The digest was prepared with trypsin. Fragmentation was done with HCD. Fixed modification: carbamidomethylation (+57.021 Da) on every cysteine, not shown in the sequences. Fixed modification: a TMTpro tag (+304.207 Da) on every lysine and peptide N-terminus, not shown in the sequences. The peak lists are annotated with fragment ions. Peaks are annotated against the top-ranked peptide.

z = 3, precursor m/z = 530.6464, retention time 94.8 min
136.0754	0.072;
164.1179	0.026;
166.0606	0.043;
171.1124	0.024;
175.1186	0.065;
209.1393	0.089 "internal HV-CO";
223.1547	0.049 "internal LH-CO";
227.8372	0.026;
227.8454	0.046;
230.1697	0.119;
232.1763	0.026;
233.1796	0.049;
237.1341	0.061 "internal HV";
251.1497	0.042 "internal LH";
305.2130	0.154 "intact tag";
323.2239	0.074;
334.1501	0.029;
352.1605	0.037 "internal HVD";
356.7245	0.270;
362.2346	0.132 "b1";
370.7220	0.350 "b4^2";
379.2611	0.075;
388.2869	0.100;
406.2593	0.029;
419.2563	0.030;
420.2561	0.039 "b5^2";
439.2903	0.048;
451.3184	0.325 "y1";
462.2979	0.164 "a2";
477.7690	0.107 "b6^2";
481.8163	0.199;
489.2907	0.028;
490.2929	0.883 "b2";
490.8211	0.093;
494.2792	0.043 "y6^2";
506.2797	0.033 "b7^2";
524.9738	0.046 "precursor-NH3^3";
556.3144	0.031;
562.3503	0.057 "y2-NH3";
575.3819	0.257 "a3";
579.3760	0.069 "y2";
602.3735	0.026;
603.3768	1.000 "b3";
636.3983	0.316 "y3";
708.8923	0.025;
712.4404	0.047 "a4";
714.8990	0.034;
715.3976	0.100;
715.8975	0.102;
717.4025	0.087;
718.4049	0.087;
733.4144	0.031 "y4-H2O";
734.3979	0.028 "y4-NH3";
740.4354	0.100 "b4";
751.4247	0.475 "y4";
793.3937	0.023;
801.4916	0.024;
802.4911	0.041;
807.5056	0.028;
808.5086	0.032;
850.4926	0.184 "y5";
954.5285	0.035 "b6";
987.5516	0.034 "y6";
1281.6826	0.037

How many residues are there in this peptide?
9 residues long.

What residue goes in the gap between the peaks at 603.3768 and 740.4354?
With a residue mass of 137.0589, histidine (H) matches the gap of 137.0586.

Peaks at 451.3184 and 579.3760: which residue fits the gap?
The two peaks differ by 128.0576; this matches glutamine (Q), residue mass 128.0586.

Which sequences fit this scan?
GQLHVDGQK
Conf.: secure, 99%

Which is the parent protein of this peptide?
Phosphoribosylformylglycinamidine synthase (PFAS, O15067), residues 237 to 245.

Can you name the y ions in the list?
y1, y2, y3, y4, y5 and y6.

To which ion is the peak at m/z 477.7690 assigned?
The ion observed at m/z 477.7690 is b6^2. It represents the first 6 residues (GQLHVD), charge 2+.

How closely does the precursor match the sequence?
-0.5 ppm, based on a calculated m/z of 530.6467.